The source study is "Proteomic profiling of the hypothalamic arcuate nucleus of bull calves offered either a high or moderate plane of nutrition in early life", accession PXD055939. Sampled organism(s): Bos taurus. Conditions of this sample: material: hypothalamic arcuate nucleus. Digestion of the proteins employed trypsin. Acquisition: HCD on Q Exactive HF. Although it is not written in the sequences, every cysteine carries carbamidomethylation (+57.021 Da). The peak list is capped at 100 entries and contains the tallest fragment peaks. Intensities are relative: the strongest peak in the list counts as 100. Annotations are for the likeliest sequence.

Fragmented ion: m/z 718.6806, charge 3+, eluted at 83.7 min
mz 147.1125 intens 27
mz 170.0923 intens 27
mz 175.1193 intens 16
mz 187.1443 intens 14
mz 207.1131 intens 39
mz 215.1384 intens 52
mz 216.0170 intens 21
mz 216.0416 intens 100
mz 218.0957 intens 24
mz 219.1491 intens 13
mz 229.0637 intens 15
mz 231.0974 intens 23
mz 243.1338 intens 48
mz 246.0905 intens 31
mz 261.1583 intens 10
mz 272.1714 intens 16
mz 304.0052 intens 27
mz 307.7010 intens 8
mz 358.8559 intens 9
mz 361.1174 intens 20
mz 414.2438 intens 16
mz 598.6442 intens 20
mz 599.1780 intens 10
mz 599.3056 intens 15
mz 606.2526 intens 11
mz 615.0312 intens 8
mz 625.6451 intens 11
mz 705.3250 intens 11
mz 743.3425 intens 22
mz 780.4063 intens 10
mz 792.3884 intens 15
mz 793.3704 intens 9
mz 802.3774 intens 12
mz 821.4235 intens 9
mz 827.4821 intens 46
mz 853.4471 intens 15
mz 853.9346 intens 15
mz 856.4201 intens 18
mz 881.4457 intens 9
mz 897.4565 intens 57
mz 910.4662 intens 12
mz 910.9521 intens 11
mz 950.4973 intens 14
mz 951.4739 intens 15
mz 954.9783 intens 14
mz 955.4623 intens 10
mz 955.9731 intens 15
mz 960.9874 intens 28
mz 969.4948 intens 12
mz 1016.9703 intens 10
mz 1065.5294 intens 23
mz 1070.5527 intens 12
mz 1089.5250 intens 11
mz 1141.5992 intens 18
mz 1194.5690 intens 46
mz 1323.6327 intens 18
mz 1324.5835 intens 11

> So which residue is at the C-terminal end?
Residue: arginine (R).

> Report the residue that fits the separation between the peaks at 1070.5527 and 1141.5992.
Gap 71.0465: alanine (A), residue mass 71.0371.

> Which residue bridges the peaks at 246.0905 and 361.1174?
The gap equals 115.0269 and corresponds to aspartate (D), which has a residue mass of 115.0269.

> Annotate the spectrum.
[(175.1193, "y1"), (743.3425, "y6"), (856.4201, "y7"), (969.4948, "y8"), (1070.5527, "y9"), (1141.5992, "y10"), (792.3884, "y14 2+"), (897.4565, "y16 2+"), (598.6442, "y16 3+"), (954.9783, "y17 2+"), (246.0905, "b2"), (361.1174, "b3"), (229.0637, "b2-NH3"), (218.0957, "a2")]

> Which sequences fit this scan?
NMDPLNDNVATLLHQSTDR (prob. 99%)